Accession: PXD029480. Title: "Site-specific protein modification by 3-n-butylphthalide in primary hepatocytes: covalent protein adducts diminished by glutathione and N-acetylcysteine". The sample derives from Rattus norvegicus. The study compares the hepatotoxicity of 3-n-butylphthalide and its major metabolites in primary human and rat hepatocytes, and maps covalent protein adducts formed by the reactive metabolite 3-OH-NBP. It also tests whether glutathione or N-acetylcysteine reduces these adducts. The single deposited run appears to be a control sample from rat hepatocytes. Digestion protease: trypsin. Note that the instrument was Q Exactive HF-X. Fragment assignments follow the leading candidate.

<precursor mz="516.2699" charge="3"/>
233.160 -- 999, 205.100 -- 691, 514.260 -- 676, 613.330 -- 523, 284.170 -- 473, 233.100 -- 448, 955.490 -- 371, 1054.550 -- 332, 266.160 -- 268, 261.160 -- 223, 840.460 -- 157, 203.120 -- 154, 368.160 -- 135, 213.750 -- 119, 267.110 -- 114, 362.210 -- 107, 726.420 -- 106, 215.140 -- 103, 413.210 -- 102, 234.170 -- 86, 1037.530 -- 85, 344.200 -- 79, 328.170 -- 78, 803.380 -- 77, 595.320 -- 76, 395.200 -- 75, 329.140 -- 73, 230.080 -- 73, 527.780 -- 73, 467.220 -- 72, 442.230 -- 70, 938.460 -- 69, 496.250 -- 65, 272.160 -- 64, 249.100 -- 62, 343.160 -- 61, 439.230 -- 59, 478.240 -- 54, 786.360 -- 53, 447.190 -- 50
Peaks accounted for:
- 284.170: y2 +HK
- 413.210: y3 +E
- 514.260: y4 +T
- 613.330: y5 +V
- 726.420: y6 +L
- 840.460: y7 +N
- 955.490: y8 +D
- 478.240: y8^2
- 1054.550: y9 +V
- 527.780: y9^2
- 261.160: b2 +FL
- 362.210: b3 +T
- 266.160: y2-18
- 395.200: y3-18
- 496.250: y4-18
- 595.320: y5-18
- 938.460: y8-17
- 1037.530: y9-17
- 344.200: b3-18
- 803.380: b7-18
- 215.140: internal LT
- 249.100: internal EH-18
- 267.110: internal EH
- 343.160: internal DNL
- 442.230: internal VDNL
- 447.190: internal TMVD
Best match: FLTMVDNLVTEHK
How sure: 99%
Lower-ranked matches: n/a
Modifications: none | Calculated mass: 1545.7861 Da | Mass error: +1.1 ppm | Matched intensity: 59% | Bond coverage: 10 of 12 | Organism: Rattus norvegicus